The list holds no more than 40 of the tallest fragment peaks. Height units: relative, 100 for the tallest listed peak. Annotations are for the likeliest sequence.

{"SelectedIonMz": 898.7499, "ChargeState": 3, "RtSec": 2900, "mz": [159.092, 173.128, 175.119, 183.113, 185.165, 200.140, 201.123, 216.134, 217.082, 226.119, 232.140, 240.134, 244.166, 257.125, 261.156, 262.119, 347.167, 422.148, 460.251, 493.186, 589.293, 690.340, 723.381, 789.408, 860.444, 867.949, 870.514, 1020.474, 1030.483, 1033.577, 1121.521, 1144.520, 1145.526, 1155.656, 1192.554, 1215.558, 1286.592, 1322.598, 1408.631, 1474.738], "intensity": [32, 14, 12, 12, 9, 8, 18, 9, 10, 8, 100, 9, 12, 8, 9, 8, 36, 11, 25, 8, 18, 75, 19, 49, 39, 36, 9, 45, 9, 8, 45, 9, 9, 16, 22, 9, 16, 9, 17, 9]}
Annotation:
y2 232.140
y6 690.340
y7 789.408
y9 1020.474
y10 1121.521
y8 860.444
y3 347.167
y4 460.251
y11 1192.554
b7 723.381
y5 589.293
int VT 201.123
y13 1408.631
b12 1286.592
int VT-28 173.128
y1 175.119
int VT-18 183.113
int C(+57.02)FN 422.148
int SE 217.082
b11 1215.558
b2 216.134
b9 1030.483
b10 iso1 1145.526
b10 1144.520
int FN 262.119
int NAA 257.125
int C(+57.02)FNA 493.186
First choice: SKGFGFVC(+57.02)FNAASEATC(+57.02)AVTELN(+0.98)GR (0.99)
Elemental formula: C115H176N32O39S2
Calculated monoisotopic mass: 2693.2214 Da
Share of listed intensity explained: 79%
Backbone bonds with an ion: 17 of 24
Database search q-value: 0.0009
From protein: Polyadenylate-binding protein (pAbp, P21187)
Protein's organism: Drosophila melanogaster
Neutral mass: 2693.228 Da

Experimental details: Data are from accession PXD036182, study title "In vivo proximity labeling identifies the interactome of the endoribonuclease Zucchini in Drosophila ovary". Sample species: Drosophila melanogaster. Conditions of this sample: material: ovary; genotype: transgenic Zucchini-TurboID; treatment: bait: Zucchini-TurboID; extract: streptavidin-enriched biotinylated peptides. For digestion, trypsin was used. Acquisition: HCD on Orbitrap Eclipse.